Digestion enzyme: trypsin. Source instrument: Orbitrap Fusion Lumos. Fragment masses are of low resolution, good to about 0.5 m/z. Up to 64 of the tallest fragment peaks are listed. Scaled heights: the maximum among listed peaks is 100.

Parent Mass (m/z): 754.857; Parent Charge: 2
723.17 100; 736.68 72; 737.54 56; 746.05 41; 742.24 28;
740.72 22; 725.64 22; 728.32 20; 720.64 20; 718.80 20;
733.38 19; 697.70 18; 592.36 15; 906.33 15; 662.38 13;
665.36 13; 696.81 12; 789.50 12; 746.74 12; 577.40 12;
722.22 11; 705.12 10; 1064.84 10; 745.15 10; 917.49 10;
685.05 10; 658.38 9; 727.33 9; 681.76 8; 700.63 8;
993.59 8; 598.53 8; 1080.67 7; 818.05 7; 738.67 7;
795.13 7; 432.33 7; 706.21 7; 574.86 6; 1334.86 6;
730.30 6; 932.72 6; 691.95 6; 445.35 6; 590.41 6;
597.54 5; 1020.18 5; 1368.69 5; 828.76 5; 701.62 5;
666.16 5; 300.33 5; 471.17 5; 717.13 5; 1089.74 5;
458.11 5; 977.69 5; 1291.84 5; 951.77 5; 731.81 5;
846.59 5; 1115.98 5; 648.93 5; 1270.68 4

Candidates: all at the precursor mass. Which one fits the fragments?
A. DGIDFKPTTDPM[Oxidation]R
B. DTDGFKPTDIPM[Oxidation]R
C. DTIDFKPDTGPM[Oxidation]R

Final answer: C, DTIDFKPDTGPM[Oxidation]R. Matching the b and y ions to the spectrum gives 3 for A, 3 for B and 12 for C.

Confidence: 0.99
Fragment annotation:
- b4, 445.35
- y5, 577.40
- y10 2+, 590.41
- b5, 592.36
- y12 2+, 697.70
- b6, 720.64
- precursor-H2O 2+, 746.05
- y7, 789.50
- y8, 917.49
- b8, 932.72
- y9, 1064.84
- b12, 1334.86